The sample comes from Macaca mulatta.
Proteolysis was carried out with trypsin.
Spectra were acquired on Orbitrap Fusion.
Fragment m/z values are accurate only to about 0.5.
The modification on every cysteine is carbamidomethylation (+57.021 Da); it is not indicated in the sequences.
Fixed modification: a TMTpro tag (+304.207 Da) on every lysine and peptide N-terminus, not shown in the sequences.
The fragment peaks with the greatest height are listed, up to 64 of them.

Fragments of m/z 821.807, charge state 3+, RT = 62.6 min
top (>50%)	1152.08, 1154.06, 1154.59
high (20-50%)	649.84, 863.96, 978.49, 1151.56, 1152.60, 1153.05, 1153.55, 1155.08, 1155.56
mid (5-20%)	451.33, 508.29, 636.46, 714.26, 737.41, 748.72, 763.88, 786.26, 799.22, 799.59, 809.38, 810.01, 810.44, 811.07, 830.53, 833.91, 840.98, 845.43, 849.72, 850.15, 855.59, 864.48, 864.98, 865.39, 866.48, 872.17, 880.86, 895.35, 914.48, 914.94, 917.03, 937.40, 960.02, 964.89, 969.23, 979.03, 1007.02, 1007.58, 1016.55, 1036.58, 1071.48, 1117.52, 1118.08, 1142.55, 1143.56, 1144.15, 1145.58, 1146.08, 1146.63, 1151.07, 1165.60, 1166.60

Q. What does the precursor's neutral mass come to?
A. 2462.399 Da, from (m/z − 1.00728) × 3.

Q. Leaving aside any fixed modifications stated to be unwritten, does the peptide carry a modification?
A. None.

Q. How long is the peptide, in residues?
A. The peptide is 13 residues long.

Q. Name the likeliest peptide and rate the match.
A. QINNYVEKETQGK (confidence 0.99)

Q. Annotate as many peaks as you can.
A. 451.33 -> y1; 508.29 -> y2; 636.46 -> y3; 649.84 -> y6++; 714.26 -> y7++; 737.41 -> y4; 763.88 -> y8++; 799.59 -> b8++; 845.43 -> y9++; 863.96 -> b9++; 866.48 -> y5; 914.48 -> b10++; 937.40 -> b5; 960.02 -> y11++; 978.49 -> b11++; 1036.58 -> b6; 1165.60 -> b7; 1166.60 -> b7 isotope

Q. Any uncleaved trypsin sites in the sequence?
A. Yes, 1: after K8.